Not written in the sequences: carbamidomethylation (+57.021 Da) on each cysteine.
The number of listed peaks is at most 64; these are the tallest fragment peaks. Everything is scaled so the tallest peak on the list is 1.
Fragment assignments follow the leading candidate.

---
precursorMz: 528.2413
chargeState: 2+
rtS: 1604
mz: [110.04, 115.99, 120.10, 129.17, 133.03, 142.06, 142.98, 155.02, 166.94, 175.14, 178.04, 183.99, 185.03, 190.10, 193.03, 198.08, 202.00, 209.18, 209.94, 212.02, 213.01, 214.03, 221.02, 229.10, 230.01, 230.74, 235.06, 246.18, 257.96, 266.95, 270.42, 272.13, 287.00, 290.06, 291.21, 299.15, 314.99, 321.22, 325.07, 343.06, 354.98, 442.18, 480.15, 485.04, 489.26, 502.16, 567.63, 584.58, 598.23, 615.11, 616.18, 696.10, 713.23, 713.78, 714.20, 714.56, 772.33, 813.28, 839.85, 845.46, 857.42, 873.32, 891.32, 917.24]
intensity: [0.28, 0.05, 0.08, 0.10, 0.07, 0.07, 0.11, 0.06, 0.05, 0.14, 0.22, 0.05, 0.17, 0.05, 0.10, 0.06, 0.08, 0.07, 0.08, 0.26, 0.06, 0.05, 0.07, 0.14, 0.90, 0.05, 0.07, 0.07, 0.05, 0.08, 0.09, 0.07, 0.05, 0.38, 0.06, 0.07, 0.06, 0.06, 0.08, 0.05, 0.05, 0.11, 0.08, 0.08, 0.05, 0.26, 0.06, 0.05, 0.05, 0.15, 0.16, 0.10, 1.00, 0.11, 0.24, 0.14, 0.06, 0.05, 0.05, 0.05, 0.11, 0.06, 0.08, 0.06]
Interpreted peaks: y1 +R = 175.14, y2 +D = 290.06, y4 +PD = 502.16, y5 +N = 616.18, y6 +P = 713.23, b2 +DN = 230.01, b3 +L = 343.06, y2-H2O = 272.13, y5-H2O = 598.23, b2-H2O = 212.02, b3-H2O = 325.07, a2 = 202.00
Best match: DNLPNPDDR
Est. probability: 0.99
Close rivals: nothing close
Matched intensity: 44% | Bond coverage: 6 of 8 | Cleavage: one end was not made by the enzyme

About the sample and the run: The sample was digested using trypsin. The method of fragmentation was HCD. MS2 resolution: low (0.5 m/z tolerance).